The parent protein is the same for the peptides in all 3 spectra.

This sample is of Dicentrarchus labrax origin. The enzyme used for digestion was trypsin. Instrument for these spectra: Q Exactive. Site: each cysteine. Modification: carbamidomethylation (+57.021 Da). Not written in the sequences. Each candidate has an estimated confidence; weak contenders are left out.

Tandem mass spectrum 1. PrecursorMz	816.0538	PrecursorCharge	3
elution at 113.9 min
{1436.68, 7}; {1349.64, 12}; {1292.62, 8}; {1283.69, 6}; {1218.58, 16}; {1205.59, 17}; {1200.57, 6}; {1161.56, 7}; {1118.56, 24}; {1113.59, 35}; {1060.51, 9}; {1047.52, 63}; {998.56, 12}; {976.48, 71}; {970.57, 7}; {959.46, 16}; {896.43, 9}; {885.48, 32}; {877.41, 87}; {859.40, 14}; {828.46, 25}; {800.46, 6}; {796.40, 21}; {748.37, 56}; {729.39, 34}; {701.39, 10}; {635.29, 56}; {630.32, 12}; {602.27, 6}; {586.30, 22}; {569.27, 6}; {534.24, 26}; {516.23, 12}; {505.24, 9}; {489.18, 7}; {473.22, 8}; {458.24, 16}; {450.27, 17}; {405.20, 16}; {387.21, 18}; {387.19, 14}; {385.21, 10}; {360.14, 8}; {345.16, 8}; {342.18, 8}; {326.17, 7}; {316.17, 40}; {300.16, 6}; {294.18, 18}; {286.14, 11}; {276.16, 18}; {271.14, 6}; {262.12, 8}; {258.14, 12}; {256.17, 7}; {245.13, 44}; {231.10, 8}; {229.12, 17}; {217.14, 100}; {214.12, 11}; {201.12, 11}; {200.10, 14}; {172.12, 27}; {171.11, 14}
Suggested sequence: MIAAAQYFNSGSSAAVELTEEEK - near certain, 99%
Identified fragments: {"276.16": "y2", "405.20": "y3", "534.24": "y4", "635.29": "y5", "748.37": "y6", "877.41": "y7", "976.48": "y8", "1047.52": "y9", "1118.56": "y10", "1205.59": "y11", "1292.62": "y12", "1349.64": "y13", "1436.68": "y14", "245.13": "b2", "316.17": "b3", "387.21": "b4", "458.24": "b5", "586.30": "b6", "896.43": "b8", "258.14": "y2-H2O", "387.19": "y3-H2O", "516.23": "y4-H2O", "859.40": "y7-H2O", "959.46": "y8-NH3", "217.14": "a2", "171.11": "AV internal", "200.10": "AQ internal", "201.12": "VE-CO internal", "214.12": "AAA internal", "229.12": "VE internal", "231.10": "TE internal", "256.17": "IAA internal", "262.12": "FN internal", "271.14": "AAQ internal", "300.16": "AVE internal", "342.18": "AAAQ internal", "360.14": "TEE internal", "473.22": "ELTE internal", "489.18": "TEEE internal"}

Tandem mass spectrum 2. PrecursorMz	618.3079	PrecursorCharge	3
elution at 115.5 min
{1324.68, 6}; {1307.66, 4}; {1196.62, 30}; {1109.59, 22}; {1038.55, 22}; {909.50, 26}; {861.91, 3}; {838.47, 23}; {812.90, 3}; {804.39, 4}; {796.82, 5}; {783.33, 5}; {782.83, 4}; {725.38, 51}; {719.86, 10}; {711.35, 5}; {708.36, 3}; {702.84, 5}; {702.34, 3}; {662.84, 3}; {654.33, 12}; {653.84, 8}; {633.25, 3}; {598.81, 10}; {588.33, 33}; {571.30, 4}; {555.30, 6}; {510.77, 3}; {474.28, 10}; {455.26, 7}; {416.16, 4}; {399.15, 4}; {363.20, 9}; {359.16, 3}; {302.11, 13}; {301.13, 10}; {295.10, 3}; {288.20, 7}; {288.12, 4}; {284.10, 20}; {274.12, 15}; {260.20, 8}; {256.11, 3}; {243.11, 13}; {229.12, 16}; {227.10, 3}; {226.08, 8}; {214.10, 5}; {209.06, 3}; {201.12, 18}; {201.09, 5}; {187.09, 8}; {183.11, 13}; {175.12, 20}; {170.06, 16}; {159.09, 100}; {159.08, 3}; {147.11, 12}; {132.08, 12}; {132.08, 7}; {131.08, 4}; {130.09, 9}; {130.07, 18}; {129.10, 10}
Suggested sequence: IDWNQSAEALHNWIR - near certain, 99%
Identified fragments: {"175.12": "y1", "288.20": "y2", "474.28": "y3", "588.33": "y4", "725.38": "y5", "363.20": "y5(2+)", "838.47": "y6", "909.50": "y7", "455.26": "y7(2+)", "1038.55": "y8", "1109.59": "y9", "555.30": "y9(2+)", "1196.62": "y10", "598.81": "y10(2+)", "1324.68": "y11", "662.84": "y11(2+)", "719.86": "y12(2+)", "812.90": "y13(2+)", "229.12": "b2", "571.30": "y4-NH3", "708.36": "y5-NH3", "510.77": "y8-H2O(2+)", "1307.66": "y11-NH3", "653.84": "y11-H2O(2+)", "654.33": "y11-NH3(2+)", "711.35": "y12-NH3(2+)", "804.39": "y13-NH3(2+)", "861.91": "y14-NH3(2+)", "201.12": "a2", "131.08": "SA-CO internal", "159.08": "SA internal", "201.09": "AE internal", "243.11": "NQ internal", "274.12": "DW-CO internal", "288.12": "SAE internal", "301.13": "WN internal", "302.11": "DW internal", "359.16": "SAEA internal", "416.16": "DWN internal", "159.09": "immonium W"}

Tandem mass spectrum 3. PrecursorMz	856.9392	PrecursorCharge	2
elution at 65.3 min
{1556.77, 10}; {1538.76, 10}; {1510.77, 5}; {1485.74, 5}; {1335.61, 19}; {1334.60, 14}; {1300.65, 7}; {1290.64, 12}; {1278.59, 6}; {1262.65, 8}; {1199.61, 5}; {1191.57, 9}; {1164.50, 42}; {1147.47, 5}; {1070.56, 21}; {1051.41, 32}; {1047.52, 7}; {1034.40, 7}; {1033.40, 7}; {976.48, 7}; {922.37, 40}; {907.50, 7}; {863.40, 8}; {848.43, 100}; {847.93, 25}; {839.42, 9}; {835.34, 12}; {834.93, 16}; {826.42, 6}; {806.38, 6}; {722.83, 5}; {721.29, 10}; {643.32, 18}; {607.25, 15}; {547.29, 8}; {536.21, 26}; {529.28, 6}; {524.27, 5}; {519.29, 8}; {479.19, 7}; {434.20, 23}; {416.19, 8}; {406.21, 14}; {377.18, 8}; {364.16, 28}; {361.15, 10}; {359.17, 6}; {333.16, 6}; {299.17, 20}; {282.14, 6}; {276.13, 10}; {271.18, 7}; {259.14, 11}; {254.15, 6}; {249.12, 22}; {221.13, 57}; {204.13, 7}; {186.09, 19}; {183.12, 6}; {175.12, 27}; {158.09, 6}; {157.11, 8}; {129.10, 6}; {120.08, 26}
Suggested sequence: RANATEYGLASGVFTR - near certain, 99%
Identified fragments: {"175.12": "y1", "907.50": "y9", "1070.56": "y10", "1199.61": "y11", "1300.65": "y12", "1485.74": "y14", "1556.77": "y15", "643.32": "b6", "806.38": "b7", "863.40": "b8", "976.48": "b9", "1047.52": "b10", "524.27": "b10(2+)", "1191.57": "b12", "1290.64": "b13", "1538.76": "b15", "157.11": "y1-H2O", "158.09": "y1-NH3", "259.14": "y2-NH3", "406.21": "y3-NH3", "1262.65": "a13", "1510.77": "a15", "847.93": "precursor-H2O(2+)", "848.43": "precursor-NH3(2+)", "120.08": "immonium F"}
Probably mixed in: TFQGILESNNAGDCGK (2+), giving y2 204.13, b2 249.12, y3 364.16, b3 377.18, b4 434.20, y4 479.19, y5 536.21, b5 547.29, y6 607.25, y7 721.29, y8 835.34, y9 922.37, y10 1051.41, y11 1164.50, y13 1334.60

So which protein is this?
formyltetrahydrofolate dehydrogenase (aldh1l1, A0A8C4HCS5).

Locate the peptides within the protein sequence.
IDWNQSAEALHNWIR (254-268), MIAAAQYFNSGSSAAVELTEEEK (341-363), RANATEYGLASGVFTR (865-880).

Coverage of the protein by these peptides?
54 of 936 amino acid residues (6%).